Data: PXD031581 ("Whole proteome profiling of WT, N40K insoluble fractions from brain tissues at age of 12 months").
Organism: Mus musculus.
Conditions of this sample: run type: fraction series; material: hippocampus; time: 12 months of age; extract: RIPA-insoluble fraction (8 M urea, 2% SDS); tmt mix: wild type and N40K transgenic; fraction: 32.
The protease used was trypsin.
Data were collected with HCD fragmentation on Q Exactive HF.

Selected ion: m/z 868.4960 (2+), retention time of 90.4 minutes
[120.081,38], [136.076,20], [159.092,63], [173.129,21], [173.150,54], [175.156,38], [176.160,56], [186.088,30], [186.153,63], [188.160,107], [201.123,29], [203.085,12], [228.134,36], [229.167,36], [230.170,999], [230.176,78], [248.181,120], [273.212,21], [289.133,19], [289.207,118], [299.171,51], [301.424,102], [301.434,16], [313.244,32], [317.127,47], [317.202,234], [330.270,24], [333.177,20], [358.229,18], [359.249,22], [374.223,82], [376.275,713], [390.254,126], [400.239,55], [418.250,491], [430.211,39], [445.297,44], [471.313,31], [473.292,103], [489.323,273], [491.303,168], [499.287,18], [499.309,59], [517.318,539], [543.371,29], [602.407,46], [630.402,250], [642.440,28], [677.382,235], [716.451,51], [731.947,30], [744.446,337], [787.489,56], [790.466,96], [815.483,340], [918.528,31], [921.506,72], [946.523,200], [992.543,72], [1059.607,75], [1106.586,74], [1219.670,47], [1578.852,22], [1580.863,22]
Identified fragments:
immonium W	159.092
int TV-CO	173.129
int NA	186.088
int TV	201.123
int AM	203.085
int IN	228.134
whole tag	230.170
a1	289.207
int INA	299.171
int NAM	317.127
b1	317.202
y1-NH3	359.249
y1	376.275
a2	390.254
b2-H2O	400.239
b2	418.250
int INAM	430.211
y2-H2O	473.292
a3	489.323
y2	491.303
b3-H2O	499.309
b3	517.318
a4	602.407
b4	630.402
y3	677.382
a5	716.451
b5	744.446
a6	787.489
y4	790.466
b6	815.483
a7	918.528
y5	921.506
b7	946.523
y6	992.543
b8	1059.607
y7	1106.586
y8	1219.670
Candidate: [TMT6plex]-STVINAMLWDK[TMT6plex]
ID confidence: 99%
Modifications: a TMT 6/10/11-plex tag on the N-terminus and a TMT 6/10/11-plex tag on K11 | Chemical formula: C73[13C]8H132N16[15N]2O21S | Error: +1.7 ppm | Backbone bonds with an ion: 10 of 10 | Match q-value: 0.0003 | From protein: Mitofusin-2 (Mfn2, Q80U63) | Protein's organism: Mus musculus | Precursor neutral mass: 1734.977 Da